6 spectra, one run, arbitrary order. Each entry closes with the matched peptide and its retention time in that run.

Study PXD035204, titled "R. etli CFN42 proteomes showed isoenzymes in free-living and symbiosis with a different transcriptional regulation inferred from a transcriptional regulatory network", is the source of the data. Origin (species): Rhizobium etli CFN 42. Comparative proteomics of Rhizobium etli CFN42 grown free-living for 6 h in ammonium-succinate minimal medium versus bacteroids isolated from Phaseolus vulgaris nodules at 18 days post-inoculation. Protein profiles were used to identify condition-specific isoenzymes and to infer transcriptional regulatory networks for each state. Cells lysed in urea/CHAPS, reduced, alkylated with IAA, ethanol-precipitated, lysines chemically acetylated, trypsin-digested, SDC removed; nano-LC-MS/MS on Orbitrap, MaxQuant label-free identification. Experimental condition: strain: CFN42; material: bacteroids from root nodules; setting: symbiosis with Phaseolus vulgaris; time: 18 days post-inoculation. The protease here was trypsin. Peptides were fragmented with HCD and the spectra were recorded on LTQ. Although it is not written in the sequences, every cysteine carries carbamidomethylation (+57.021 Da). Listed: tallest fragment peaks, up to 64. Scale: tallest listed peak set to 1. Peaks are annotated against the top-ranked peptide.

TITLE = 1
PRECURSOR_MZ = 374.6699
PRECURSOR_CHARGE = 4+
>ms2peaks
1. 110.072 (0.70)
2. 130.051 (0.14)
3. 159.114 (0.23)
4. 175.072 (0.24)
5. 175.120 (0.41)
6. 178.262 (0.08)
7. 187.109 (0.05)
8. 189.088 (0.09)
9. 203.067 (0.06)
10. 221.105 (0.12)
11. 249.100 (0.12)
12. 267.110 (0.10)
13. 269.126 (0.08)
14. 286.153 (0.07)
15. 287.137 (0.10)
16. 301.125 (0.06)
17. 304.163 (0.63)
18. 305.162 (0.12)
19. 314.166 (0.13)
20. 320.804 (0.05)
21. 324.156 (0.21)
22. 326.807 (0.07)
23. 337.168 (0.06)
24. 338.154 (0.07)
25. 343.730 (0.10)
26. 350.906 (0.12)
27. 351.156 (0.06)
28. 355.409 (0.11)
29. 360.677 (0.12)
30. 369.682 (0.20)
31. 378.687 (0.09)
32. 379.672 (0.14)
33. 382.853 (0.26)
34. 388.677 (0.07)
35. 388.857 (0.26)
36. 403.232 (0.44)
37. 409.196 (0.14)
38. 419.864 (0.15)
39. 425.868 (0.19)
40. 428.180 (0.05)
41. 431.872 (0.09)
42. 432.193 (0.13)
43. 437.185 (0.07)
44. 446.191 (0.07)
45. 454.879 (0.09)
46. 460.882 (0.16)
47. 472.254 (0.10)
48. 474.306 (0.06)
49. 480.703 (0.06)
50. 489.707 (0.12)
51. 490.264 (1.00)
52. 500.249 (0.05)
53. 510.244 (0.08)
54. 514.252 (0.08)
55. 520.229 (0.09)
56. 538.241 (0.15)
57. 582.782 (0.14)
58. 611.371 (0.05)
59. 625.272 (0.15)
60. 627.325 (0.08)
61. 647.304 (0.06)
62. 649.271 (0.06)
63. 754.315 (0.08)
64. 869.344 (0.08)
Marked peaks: 110.07 = H immonium, 159.11 = internal-SV-CO, 175.07 = a2+, 175.12 = y1+, 187.11 = internal-SV, 203.07 = b2+, 249.10 = internal-EH-H2O, 267.11 = internal-EH, 286.15 = y2-H2O+, 287.14 = y2-NH3+, 304.16 = y2+, 305.16 = y5-H2O++, 314.17 = y5++, 324.16 = y10++++, 369.68 = y6-H2O++, 378.69 = y6++, 388.86 = y9+++, 403.23 = y3+, 409.20 = internal-HRD, 431.87 = y10+++, 460.88 = y11+++, 472.25 = y4-H2O+, 490.26 = y4+, 510.24 = internal-SEHR, 514.25 = y8++, 538.24 = internal-EHRD, 582.78 = y9++, 625.27 = b5+, 627.33 = y5+, 647.30 = y10++, 869.34 = b7+
Top candidate: DSEHRDEHSVER
ID confidence: almost certain, 99%
Eluted at 26.5 min

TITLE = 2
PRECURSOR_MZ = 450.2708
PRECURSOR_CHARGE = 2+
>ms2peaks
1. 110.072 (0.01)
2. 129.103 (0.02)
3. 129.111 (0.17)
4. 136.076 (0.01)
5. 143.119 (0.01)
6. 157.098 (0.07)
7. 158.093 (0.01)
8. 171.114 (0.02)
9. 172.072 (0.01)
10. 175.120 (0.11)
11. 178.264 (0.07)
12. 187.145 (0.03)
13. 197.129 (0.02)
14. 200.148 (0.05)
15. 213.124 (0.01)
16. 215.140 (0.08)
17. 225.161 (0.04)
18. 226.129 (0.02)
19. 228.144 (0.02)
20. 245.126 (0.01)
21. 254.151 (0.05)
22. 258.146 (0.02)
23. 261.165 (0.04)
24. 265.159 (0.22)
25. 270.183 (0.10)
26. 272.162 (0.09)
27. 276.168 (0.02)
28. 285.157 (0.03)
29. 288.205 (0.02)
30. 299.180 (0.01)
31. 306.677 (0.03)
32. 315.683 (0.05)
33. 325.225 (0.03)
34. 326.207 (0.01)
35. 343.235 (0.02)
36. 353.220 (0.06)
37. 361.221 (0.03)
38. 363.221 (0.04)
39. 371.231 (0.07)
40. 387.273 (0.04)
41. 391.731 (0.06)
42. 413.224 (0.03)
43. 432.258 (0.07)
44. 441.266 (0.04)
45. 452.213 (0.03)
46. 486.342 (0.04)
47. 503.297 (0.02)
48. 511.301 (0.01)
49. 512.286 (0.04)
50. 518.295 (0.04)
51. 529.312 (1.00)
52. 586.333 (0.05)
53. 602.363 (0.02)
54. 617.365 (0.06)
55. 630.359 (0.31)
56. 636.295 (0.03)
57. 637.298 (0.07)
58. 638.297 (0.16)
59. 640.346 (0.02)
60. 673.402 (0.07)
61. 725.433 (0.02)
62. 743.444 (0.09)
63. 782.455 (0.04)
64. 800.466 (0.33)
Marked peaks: 129.10 = a2+, 143.12 = internal-GL-CO, 157.10 = b2+, 158.09 = y1-NH3+, 171.11 = internal-GL, 175.12 = y1+, 187.15 = internal-LT-CO, 197.13 = internal-LT-H2O, 215.14 = internal-LT, 254.15 = internal-GLT-H2O, 258.15 = internal-ASV, 265.16 = y5++, 270.18 = b3+, 272.16 = internal-GLT, 306.68 = y6-H2O++, 315.68 = y6++, 343.24 = a4+, 353.22 = b4-H2O+, 361.22 = y3+, 363.22 = y7-H2O++, 371.23 = b4+, 391.73 = y8-H2O++, 432.26 = y4+, 441.27 = precursor-H2O++, 511.30 = y5-H2O+, 512.29 = y5-NH3+, 529.31 = y5+, 630.36 = y6+, 743.44 = y7+, 782.46 = y8-H2O+, 800.47 = y8+
Top candidate: VGLTPASVR
ID confidence: almost certain, 99%
Eluted at 60.9 min

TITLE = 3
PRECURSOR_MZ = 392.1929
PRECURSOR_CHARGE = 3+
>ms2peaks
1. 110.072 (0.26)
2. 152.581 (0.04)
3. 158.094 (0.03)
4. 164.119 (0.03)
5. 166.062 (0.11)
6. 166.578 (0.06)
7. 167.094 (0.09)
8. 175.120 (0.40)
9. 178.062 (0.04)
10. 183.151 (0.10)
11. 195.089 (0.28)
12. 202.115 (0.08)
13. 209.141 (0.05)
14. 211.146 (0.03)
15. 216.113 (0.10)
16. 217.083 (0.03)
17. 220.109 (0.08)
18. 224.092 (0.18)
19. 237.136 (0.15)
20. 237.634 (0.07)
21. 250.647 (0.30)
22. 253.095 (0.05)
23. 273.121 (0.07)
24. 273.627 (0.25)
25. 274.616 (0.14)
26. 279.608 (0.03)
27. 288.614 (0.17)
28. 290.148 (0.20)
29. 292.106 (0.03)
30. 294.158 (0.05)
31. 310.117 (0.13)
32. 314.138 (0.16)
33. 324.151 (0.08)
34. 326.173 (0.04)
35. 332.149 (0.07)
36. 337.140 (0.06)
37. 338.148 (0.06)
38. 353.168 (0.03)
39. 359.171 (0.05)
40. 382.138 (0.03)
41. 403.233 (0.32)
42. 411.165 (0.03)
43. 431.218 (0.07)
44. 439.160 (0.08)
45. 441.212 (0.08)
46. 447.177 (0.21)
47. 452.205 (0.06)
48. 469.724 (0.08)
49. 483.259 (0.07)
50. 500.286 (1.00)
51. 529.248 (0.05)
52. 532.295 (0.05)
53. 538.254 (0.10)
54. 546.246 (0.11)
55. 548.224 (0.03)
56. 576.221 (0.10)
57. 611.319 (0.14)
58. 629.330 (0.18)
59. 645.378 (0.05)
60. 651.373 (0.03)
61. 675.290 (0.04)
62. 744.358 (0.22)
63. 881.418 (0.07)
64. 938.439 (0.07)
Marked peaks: 110.07 = H immonium, 158.09 = y1-NH3+, 167.09 = internal-HG-CO, 175.12 = y1+, 183.15 = internal-PI-CO, 195.09 = internal-HG, 209.14 = a2+, 211.15 = internal-PI, 216.11 = b4++, 237.14 = b2+, 250.65 = y4++, 253.10 = internal-HD, 273.12 = y2-NH3+, 273.63 = b5++, 290.15 = y2+, 294.16 = b3+, 310.12 = internal-GHD, 326.17 = internal-PID, 332.15 = internal-HGH, 338.15 = b6++, 359.17 = y9+++, 382.14 = internal-HDE, 403.23 = y3+, 431.22 = b4+, 439.16 = internal-GHDE, 441.21 = y7++, 447.18 = internal-HGHD, 469.72 = y8++, 483.26 = y4-NH3+, 500.29 = y4+, 529.25 = y9-H2O++, 538.25 = y9++, 546.25 = b5+, 611.32 = y5-H2O+, 629.33 = y5+, 675.29 = b6+, 744.36 = y6+, 881.42 = y7+, 938.44 = y8+
Top candidate: VHGHDEPIDR
ID confidence: almost certain, 99%
Eluted at 27.3 min

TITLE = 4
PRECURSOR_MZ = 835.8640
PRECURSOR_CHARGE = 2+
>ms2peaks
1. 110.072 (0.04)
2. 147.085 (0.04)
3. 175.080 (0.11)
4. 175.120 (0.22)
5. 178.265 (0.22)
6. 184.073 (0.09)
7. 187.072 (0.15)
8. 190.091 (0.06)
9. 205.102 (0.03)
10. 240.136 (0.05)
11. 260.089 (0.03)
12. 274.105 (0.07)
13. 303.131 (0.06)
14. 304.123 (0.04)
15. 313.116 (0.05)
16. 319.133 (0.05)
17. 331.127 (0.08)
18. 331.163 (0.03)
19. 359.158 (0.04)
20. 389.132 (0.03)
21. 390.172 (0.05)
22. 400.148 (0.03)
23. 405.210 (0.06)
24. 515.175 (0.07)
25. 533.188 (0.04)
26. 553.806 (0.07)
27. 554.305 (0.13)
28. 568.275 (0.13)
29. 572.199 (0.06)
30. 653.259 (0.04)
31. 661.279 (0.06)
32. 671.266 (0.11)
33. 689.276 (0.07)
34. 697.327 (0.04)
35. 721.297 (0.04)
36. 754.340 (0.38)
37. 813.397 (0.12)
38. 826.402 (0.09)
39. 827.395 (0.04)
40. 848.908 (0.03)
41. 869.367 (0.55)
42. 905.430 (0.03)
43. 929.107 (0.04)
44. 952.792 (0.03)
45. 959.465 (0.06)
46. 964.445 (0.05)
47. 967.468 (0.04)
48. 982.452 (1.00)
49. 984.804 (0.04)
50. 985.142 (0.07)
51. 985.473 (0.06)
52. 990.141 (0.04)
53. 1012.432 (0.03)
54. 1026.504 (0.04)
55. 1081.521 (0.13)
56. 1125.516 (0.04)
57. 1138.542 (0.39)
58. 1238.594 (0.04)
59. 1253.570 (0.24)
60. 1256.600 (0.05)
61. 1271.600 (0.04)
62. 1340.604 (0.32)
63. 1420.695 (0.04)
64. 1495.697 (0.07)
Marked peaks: 175.12 = y1+, 184.07 = b3-H2O+, 187.07 = internal-GE, 260.09 = internal-SDG, 274.11 = internal-SGE, 303.13 = a4+, 313.12 = b4-H2O+, 331.13 = b4+, 359.16 = internal-SDGV, 389.13 = internal-GESD, 400.15 = b5-H2O+, 405.21 = y3+, 515.18 = b6-H2O+, 533.19 = b6+, 568.28 = y4+, 572.20 = b7-H2O+, 661.28 = a8+, 671.27 = b8-H2O+, 689.28 = b8+, 754.34 = y6+, 869.37 = y7+, 964.45 = y8-H2O+, 982.45 = y8+, 1081.52 = y9+, 1138.54 = y10+, 1253.57 = y11+, 1340.60 = y12+
Top candidate: GSGESDGVIDGEYTER
ID confidence: almost certain, 99%
Eluted at 71.8 min

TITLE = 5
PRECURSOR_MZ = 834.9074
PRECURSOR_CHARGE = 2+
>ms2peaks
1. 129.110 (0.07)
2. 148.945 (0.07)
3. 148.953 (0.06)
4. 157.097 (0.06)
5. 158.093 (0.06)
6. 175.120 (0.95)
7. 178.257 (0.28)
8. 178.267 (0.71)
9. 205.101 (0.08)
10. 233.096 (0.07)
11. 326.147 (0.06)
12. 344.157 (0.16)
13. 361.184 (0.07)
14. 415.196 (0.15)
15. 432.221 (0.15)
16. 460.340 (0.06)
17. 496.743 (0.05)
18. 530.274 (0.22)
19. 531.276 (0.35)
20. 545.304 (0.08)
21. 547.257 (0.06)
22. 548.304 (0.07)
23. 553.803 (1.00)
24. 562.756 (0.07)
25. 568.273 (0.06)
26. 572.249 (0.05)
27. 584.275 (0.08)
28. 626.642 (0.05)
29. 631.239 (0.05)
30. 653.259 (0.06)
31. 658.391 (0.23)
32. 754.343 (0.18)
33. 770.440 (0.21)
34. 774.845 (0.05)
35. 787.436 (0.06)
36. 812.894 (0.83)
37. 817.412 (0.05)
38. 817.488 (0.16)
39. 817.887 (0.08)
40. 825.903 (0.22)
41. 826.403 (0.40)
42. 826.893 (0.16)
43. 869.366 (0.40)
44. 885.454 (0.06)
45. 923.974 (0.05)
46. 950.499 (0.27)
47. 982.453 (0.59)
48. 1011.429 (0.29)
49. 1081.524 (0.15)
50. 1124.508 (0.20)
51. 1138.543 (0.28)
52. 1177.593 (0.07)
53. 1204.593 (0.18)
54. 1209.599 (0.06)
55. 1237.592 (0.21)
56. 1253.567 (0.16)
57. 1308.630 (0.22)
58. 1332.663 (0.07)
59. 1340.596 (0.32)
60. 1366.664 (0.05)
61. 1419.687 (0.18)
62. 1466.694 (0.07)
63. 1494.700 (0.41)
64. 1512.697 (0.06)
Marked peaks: 158.09 = y1-NH3+, 175.12 = y1+, 205.10 = a2+, 233.10 = b2+, 344.16 = y3-NH3+, 361.18 = y3+, 415.20 = y4-NH3+, 432.22 = y4+, 545.30 = y5+, 553.80 = y9++, 562.76 = b9++, 658.39 = y6+, 787.44 = y7+, 825.90 = precursor-H2O++, 826.40 = precursor-H2O++ iso1, 950.50 = y8+, 1011.43 = b8+, 1124.51 = b9+, 1204.59 = y10-NH3+, 1209.60 = a10+, 1237.59 = b10+, 1308.63 = b11+, 1332.66 = y11-NH3+, 1419.69 = y12-NH3+, 1466.69 = a13+, 1494.70 = b13+
Top candidate: TMSQDRYEIIAGER
ID confidence: almost certain, 99%
Probably mixed in: GSGESDGVIDGEYTER (2+), giving 568.27 = y4+, 754.34 = y6+, 869.37 = y7+, 982.45 = y8+, 1081.52 = y9+, 1138.54 = y10+, 1253.57 = y11+, 1340.60 = y12+
Eluted at 71.8 min

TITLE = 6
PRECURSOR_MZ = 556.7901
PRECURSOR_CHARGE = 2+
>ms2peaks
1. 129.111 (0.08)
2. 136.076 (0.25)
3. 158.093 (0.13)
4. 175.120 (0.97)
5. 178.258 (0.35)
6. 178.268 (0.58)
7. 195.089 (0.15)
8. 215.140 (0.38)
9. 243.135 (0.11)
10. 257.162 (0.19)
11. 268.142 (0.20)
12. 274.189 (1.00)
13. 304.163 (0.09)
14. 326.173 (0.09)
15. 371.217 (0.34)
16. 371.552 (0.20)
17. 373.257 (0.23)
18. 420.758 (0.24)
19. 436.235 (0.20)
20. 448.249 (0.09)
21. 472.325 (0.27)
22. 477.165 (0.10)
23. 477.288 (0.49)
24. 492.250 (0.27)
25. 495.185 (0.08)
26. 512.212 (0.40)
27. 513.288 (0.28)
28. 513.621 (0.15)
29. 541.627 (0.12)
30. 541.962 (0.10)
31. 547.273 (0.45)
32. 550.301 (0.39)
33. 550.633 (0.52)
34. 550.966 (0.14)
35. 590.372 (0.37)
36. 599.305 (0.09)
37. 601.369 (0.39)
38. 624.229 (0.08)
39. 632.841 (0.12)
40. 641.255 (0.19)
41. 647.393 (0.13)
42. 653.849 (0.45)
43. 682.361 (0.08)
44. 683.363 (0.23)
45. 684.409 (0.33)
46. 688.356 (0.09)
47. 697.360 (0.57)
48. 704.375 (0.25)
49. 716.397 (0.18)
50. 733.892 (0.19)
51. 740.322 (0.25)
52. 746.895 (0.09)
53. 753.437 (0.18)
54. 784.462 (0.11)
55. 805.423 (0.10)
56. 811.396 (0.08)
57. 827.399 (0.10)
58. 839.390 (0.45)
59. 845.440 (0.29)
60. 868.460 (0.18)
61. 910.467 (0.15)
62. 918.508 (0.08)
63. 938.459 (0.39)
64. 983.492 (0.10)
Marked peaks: 158.09 = y1-NH3+, 175.12 = y1+, 257.16 = y2-NH3+, 268.14 = b2+, 274.19 = y2+, 373.26 = y3+, 472.33 = y4+, 495.19 = b4-NH3+, 512.21 = b4+, 601.37 = y5+, 624.23 = b5-NH3+, 641.26 = b5+, 716.40 = y6+, 740.32 = b6+, 811.40 = a7+, 839.39 = b7+, 845.44 = y7+, 910.47 = a8+, 938.46 = b8+
Top candidate: [Gln->pyro-Glu]-QREDEVVVR
ID confidence: almost certain, 99%
Eluted at 53.2 min